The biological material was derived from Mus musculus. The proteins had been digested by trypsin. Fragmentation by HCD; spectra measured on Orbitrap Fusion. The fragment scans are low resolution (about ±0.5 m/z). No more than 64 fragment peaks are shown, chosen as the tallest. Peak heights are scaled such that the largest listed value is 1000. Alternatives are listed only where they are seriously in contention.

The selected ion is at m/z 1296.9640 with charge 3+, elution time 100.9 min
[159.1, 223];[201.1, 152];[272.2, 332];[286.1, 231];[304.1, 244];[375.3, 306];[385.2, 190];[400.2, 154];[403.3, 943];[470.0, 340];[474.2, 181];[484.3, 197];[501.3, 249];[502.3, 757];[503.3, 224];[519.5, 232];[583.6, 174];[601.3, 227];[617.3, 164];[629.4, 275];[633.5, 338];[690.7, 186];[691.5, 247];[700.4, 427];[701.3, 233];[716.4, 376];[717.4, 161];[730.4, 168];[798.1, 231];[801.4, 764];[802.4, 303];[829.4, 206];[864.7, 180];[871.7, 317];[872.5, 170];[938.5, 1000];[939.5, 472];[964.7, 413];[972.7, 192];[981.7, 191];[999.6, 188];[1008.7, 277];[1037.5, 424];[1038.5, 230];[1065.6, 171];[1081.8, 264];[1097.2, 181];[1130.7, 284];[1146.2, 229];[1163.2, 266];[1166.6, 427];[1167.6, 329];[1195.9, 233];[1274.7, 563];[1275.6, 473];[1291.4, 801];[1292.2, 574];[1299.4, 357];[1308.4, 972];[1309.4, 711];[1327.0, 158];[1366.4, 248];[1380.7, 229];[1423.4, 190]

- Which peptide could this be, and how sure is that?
  VTCVVVDISKDDPEVQFSWFVDDVEVHTAQTQPR
Certainty: 99%

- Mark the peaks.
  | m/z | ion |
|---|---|
| 159.1 | immonium W |
| 201.1 | b2 |
| 272.2 | y2 |
| 286.1 | b3-H2O |
| 304.1 | b3 |
| 375.3 | a4 |
| 385.2 | b4-H2O |
| 400.2 | y3 |
| 403.3 | b4 |
| 470.0 | y8²⁺ |
| 484.3 | b5-H2O or y4-NH3 |
| 501.3 | y4 |
| 502.3 | b5 |
| 503.3 | b5+i |
| 519.5 | y9²⁺ |
| 601.3 | b6 |
| 629.4 | y5 |
| 633.5 | y11²⁺ |
| 700.4 | y6 |
| 701.3 | y6+i |
| 716.4 | b7 |
| 717.4 | b7+i |
| 798.1 | y14²⁺ |
| 801.4 | y7 |
| 802.4 | y7+i |
| 829.4 | b8 |
| 864.7 | b16²⁺ |
| 938.5 | y8 |
| 939.5 | y8+i |
| 964.7 | y16²⁺ |
| 972.7 | b18-H2O²⁺ |
| 981.7 | b18²⁺ |
| 1037.5 | y9 |
| 1038.5 | y9+i |
| 1065.6 | b19-H2O²⁺ |
| 1081.8 | y18²⁺ |
| 1097.2 | y28³⁺ |
| 1163.2 | y30³⁺ |
| 1166.6 | y10 |
| 1167.6 | y10+i |
| 1274.7 | b12 |
| 1275.6 | b12+i |
| 1308.4 | y22²⁺ |
| 1380.7 | y12 |
| 1423.4 | y24²⁺ |

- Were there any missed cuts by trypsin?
  1 missed, following K10.

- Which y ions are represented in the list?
  y2, y3, y4, y5, y6, y7, y8, y9, y10, y11, y12, y14, y16, y18, y22, y24, y28 and y30.

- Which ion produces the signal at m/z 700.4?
  The ion observed at m/z 700.4 is y6. It represents the last 6 residues (AQTQPR), charge 1+.

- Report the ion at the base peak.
  The ion y8 accounts for m/z 938.5: the last 8 residues (HTAQTQPR), charge 1+.